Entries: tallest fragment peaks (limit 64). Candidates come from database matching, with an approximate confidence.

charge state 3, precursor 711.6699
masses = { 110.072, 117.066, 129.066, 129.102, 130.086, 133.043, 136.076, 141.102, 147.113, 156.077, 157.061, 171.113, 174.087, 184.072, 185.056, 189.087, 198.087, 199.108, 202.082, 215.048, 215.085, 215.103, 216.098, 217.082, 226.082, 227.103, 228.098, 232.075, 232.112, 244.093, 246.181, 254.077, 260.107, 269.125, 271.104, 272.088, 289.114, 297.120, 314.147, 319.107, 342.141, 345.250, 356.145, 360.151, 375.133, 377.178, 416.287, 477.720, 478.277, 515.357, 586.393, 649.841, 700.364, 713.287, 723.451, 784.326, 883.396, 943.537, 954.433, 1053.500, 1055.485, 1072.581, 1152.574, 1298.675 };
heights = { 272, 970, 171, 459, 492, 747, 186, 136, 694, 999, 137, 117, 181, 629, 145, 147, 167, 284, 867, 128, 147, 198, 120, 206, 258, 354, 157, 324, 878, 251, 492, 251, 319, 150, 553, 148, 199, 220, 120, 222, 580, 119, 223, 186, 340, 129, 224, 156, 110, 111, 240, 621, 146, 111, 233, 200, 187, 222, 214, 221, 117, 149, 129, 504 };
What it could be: {"(cam)-SGSAC(cam)VDTPEEGYHAVAVVK": "likely, 75%"}
Observed mass: 2131.988 Da
Peaks accounted for: a1 117.066, C(cam)V-CO internal 232.112, b2 202.082, Imm-C(cam) 133.043, y1 147.113, b2-H2O 184.072, y12 2+ 649.841, b4-H2O 342.141, b3-H2O 271.104, y12 1298.675, y1-NH3 130.086, y2 246.181, y1-H2O 129.102, PE internal 227.103, C(cam)VD internal 375.133, AC(cam) internal 232.075, C(cam)V internal 260.107, TP internal 199.108, Imm-H 110.072, y6 586.393, y7 723.451, y4 416.287, PEE internal 356.145, y9 943.537, SAC(cam) internal 319.107, DT internal 217.082, b3 289.114, VD internal 215.103, Imm-Y 136.076, b4 360.151, a2 174.087, GSA-H2O internal 198.087, y10 1072.581, DT-CO internal 189.087, y13 2+ 700.364, GSA internal 216.098, y3 345.250, AV internal 171.113, PEEGYH internal 713.287, y5 515.357

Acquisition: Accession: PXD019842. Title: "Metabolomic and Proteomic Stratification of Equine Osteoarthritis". Origin (species): Equus caballus. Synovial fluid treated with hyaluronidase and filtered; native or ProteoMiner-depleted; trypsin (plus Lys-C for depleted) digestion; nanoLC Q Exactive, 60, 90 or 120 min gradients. Sample details: material: synovial fluid; extract: native (no depletion). Proteins were subjected to digestion with trypsin. MS used: Q Exactive.